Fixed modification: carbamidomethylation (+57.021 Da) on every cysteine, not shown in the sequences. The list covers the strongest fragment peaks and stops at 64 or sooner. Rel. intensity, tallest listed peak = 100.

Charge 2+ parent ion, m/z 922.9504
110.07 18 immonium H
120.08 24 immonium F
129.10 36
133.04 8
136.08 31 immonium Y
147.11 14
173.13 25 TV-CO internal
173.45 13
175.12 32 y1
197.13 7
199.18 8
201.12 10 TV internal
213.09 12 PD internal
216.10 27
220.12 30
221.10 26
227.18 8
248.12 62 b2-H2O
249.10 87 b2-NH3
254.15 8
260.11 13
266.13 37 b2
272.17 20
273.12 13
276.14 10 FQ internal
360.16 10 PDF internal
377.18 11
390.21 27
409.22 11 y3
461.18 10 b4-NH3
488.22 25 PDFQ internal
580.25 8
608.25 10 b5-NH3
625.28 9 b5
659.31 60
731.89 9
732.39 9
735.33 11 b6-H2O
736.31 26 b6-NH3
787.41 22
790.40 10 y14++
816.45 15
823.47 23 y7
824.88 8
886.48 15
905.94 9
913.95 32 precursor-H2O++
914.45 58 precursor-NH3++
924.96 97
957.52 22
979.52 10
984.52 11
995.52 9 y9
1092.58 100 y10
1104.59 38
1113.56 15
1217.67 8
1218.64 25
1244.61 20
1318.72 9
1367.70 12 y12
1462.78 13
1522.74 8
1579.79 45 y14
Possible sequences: {"QHPDFQPGDTITVAYR": 0.99}
Elemental formula: C82H121N23O26 | Calculated monoisotopic mass: 1843.8853 Da | Mass error: +0.5 ppm | Intensity explained: 52% | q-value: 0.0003 | Neutral mass: 1843.886 Da | Stretches of unproven order: Q1-H2, P3-D4, G8-D9, T10-V13, A14-Y15

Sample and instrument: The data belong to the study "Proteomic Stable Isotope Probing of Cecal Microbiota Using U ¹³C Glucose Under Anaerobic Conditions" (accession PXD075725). Recorded for this sample: organism: mouse cecal microbiota; treatment: 100% U-13C glucose labelling; medium: deoxygenated M9 medium with 0.3 g/L sodium thioglycolate; setting: anaerobic incubation. enzyme=trypsin. MS instrument: Orbitrap Fusion Lumos | fragmentation: HCD.